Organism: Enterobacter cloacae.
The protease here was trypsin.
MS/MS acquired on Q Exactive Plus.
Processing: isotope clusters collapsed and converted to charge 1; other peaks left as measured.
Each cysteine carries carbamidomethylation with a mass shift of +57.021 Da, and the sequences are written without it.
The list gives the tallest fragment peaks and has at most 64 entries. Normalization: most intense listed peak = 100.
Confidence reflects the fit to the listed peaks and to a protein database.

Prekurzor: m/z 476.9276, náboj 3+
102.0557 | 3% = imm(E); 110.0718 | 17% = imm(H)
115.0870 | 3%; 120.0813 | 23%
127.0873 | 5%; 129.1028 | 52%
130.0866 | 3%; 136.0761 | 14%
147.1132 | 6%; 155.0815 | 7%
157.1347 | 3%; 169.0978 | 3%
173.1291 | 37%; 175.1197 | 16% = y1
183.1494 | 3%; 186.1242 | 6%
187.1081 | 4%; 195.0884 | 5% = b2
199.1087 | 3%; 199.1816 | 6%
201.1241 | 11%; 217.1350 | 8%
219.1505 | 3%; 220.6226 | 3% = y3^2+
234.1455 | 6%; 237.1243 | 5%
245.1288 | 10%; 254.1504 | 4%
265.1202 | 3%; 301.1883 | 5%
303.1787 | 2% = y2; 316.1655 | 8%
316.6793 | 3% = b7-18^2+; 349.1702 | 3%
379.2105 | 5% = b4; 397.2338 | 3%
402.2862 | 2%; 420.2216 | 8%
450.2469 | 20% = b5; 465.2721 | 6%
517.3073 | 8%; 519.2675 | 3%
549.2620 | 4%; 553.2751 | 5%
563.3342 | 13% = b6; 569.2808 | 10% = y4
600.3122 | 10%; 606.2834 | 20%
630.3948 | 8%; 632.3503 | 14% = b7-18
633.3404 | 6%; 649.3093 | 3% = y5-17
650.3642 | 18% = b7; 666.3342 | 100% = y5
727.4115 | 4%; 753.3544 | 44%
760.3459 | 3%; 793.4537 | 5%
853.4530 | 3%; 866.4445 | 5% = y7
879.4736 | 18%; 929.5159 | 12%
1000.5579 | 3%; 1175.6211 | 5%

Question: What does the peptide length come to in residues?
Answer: Length: 13 residues.

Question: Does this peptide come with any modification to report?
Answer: None.

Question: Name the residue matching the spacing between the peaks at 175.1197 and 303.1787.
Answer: The gap equals 128.0590 and corresponds to glutamine (Q), which has a residue mass of 128.0586.

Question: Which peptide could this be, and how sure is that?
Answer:
* HGLAALSLPEHQR (confidence 99%)

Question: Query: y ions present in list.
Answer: y1, y2, y3, y4, y5 and y7.